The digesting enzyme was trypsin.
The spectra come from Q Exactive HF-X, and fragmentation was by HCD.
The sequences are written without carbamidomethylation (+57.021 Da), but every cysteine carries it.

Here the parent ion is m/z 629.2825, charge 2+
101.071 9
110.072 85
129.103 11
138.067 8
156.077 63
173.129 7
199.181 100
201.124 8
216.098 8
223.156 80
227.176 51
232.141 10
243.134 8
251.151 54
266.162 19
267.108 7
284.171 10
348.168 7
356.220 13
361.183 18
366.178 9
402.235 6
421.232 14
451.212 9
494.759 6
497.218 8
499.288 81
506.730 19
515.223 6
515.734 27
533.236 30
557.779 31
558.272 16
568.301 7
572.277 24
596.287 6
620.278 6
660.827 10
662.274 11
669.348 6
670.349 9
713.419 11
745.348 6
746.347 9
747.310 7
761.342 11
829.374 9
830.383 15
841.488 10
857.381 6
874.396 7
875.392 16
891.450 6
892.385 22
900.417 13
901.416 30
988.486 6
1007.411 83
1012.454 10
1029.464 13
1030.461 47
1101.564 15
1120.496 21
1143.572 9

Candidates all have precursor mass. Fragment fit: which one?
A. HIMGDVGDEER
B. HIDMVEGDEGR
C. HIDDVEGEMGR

The answer is B. The number of matched b and y ions is 3 for A, 12 for B and 6 for C.

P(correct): 99%
Annotation:
- H immonium, 110.072
- a_2, 223.156
- y_2, 232.141
- b_2, 251.151
- b_3-H2O, 348.168
- y_3, 361.183
- b_3, 366.178
- b_4, 497.218
- y_5-H2O, 515.223
- y_5, 533.236
- b_5, 596.287
- p-H2O++, 620.278
- y_6, 662.274
- y_7, 761.342
- y_8, 892.385
- y_9, 1007.411
- y_10, 1120.496
Probable co-eluting peptide: LLEACTFHKH/2 at m/z 628.32, with y_1 156.077, b_2 227.176, y_2 284.171, b_3 356.220, y_3 421.232, y_4 568.301, y_5 669.348, y_6 829.374, y_7 900.417, y_8 1029.464